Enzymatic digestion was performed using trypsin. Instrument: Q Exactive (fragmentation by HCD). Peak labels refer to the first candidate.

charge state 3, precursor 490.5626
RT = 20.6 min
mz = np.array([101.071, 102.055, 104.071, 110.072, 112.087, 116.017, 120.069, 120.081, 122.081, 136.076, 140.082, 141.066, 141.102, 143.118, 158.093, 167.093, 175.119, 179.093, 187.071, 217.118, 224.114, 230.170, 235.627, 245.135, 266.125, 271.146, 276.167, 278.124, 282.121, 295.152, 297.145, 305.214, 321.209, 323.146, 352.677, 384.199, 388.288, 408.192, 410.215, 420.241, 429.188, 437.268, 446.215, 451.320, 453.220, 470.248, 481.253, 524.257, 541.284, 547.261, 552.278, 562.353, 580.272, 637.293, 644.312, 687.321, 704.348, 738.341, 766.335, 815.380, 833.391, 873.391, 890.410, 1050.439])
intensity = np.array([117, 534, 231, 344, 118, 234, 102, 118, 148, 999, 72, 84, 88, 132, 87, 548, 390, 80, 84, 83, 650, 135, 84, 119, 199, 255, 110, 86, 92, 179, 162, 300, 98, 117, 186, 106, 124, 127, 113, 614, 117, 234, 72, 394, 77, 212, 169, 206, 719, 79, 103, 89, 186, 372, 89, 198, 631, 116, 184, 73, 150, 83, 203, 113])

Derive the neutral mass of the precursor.
1468.666 Da, where the mass equals 3 times (m/z − 1.00728).

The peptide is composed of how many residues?
It contains 9 residues.

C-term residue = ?
Arginine, written R.

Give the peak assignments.
- imm Y, 136.076
- y4, 541.284
- y5, 704.348
- b1, 420.241
- imm E, 102.055
- y1, 175.119
- b3, 637.293
- imm H, 110.072
- tag ion, 305.214
- y4 2+, 271.146
- y3, 470.248
- y4-NH3, 524.257
- y7, 890.410
- internal-AH(+57.02), 266.125
- y5-NH3, 687.321
- b2, 580.272
- y5 2+, 352.677
- b4, 766.335
- y6, 833.391
- y6-H2O 2+, 408.192
- imm R-NH3, 112.087
- internal-YAH(+57.02), 429.188
- a4, 738.341
- y8, 1050.439
- y2, 276.167
- a2, 552.278
- y1-NH3, 158.093
- y3 2+, 235.627
- internal-GE, 187.071
- y7-NH3, 873.391
- y3-NH3, 453.220
- y6-H2O, 815.380

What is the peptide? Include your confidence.
(+304.21)-DC(+57.02)GEYAH(+57.02)TR 0.90

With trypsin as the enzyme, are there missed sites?
Missed cleavages: none.

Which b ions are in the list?
b1, b2, b3 and b4.